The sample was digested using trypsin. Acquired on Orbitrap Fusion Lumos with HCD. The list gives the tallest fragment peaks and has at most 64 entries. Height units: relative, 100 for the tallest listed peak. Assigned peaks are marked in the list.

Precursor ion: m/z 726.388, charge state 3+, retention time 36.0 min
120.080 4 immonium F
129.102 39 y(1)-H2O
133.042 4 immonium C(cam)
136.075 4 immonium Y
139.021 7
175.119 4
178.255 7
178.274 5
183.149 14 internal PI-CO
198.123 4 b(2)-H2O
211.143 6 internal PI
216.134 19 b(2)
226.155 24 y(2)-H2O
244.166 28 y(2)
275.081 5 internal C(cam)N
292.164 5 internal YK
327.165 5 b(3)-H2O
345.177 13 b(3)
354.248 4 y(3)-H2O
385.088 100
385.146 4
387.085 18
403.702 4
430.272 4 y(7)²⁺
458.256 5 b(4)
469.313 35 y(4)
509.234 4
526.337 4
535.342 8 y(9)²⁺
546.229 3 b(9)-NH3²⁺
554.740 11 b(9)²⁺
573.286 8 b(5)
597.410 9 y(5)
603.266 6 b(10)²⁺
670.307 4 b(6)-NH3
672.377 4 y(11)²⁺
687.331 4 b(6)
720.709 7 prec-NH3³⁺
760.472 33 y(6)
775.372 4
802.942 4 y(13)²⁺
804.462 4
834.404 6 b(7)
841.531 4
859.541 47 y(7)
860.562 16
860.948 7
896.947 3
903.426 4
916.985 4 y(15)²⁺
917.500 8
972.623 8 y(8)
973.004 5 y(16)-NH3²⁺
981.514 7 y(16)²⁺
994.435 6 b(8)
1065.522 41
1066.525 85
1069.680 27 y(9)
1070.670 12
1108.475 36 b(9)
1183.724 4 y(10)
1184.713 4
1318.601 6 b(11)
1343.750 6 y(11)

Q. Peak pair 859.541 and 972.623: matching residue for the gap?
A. The peaks are 113.082 apart, matching leucine or isoleucine (L/I) with residue mass 113.084.

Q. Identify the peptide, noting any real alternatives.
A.
#1 SKELDNFC(cam)NPIVYKPKPK 0.99

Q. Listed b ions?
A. b2, b3, b4, b5, b6, b7, b8, b9, b10 and b11.

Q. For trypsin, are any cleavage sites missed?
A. The count is 1, after K2.